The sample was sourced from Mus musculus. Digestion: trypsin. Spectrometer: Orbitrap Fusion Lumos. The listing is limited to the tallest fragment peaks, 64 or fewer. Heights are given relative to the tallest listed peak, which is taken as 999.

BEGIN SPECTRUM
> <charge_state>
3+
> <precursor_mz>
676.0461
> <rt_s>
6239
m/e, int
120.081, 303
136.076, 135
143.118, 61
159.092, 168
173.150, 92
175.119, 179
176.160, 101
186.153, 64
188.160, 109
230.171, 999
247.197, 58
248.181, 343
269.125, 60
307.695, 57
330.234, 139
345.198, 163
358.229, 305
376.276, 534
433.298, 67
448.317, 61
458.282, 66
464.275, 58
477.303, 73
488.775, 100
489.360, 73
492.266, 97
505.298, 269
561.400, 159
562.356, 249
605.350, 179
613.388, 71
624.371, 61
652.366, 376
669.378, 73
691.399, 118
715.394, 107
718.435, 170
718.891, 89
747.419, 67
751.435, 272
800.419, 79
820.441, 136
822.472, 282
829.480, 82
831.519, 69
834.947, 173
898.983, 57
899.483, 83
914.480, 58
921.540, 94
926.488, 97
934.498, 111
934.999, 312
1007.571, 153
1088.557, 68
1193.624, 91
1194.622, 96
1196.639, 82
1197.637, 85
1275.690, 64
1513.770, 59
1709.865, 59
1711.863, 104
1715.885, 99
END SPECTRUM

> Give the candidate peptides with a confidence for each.
[+229.1629]-QFFVAVEREEWK[+229.1629] (99%)

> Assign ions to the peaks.
m/z 120.08: F immonium
m/z 159.09: W immonium
m/z 230.17: tag ion
m/z 330.23: a1
m/z 358.23: b1
m/z 376.28: y1
m/z 477.30: a2
m/z 488.78: y5++
m/z 505.30: b2
m/z 562.36: y2
m/z 624.37: a3
m/z 652.37: b3
m/z 691.40: y3
m/z 751.44: b4
m/z 820.44: y4
m/z 822.47: b5
m/z 834.95: y11++
m/z 921.54: b6
m/z 1088.56: y6-NH3
m/z 1275.69: y8

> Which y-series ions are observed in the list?
y1, y2, y3, y4, y5, y8 and y11.

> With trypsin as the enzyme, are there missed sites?
Missed after R8; count 1.